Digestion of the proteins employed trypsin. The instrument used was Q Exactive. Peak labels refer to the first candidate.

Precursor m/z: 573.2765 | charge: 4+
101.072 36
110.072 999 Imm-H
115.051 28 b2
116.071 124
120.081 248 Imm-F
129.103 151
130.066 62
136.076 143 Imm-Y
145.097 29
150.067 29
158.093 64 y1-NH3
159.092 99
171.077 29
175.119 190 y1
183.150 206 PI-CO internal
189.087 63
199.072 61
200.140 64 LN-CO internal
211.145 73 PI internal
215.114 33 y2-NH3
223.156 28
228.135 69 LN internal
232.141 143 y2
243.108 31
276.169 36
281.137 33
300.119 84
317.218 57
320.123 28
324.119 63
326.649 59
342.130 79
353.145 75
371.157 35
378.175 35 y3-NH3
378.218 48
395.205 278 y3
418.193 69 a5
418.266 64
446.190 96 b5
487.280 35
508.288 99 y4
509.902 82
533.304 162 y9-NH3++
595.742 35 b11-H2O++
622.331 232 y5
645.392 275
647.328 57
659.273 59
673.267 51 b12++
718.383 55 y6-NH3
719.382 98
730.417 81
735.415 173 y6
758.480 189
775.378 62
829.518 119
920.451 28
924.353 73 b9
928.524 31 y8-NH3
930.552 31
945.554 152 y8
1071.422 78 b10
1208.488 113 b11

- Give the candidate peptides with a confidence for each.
  GGGHHSFEDFHHPILNLYGR
ID confidence: 0.99
Also possible: -